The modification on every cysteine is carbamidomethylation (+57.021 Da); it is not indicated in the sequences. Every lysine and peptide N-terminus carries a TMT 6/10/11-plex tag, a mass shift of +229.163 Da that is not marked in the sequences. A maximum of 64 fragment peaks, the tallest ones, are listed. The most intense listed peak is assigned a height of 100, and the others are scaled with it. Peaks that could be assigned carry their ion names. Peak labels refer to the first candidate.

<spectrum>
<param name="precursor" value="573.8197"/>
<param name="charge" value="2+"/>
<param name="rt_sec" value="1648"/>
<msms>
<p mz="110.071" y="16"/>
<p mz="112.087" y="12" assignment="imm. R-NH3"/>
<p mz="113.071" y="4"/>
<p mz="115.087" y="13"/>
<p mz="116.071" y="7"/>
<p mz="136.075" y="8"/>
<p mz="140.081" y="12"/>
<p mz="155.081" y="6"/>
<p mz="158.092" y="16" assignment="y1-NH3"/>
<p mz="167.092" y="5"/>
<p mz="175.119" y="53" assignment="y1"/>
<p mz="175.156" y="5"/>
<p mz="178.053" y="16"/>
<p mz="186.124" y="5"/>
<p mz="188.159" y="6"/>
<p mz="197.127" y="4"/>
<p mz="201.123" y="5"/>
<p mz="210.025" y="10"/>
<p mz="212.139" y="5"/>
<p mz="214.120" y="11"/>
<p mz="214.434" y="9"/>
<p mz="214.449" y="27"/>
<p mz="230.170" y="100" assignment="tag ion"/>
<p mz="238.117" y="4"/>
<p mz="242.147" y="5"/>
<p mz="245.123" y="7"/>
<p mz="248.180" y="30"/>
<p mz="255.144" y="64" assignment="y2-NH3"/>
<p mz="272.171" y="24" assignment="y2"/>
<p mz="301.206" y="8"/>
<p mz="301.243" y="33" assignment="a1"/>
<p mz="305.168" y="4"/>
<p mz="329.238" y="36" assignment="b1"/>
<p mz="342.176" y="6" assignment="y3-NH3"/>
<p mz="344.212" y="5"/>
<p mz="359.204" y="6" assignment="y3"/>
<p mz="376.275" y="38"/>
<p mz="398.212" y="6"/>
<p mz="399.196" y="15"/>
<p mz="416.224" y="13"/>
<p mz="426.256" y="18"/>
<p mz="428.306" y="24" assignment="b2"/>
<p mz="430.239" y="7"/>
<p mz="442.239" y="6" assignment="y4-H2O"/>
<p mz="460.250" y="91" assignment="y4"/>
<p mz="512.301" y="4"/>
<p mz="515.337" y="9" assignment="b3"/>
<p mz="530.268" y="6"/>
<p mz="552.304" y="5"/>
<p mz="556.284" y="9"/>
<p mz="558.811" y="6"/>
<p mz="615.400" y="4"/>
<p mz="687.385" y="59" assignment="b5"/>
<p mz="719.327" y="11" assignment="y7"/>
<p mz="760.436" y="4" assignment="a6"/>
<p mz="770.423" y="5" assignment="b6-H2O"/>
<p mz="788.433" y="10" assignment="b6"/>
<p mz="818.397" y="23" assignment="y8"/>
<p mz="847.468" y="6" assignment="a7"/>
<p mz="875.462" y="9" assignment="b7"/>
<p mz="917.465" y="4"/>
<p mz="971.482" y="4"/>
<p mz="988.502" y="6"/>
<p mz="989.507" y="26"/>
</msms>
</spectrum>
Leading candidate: VVSGDTSPR
Posterior probability: 0.99
Runners-up: none
Molecular formula: C45[13C]4H84N13[15N]O17
Theoretical neutral mass: 1145.6243 Da
Error: +0.4 ppm
Cleavages seen: 7 of 8
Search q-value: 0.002
Protein match: Microtubule-associated protein tau (MAPT, P10636)
Species: Homo sapiens
Cleavage: one end was not made by the enzyme
Order not shown by the fragments: G4-D5

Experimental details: The sample under study is from Homo sapiens. Recorded for this sample: treatment: in vitro phosphorylation by ZAP70. Proteins were subjected to digestion with trypsin.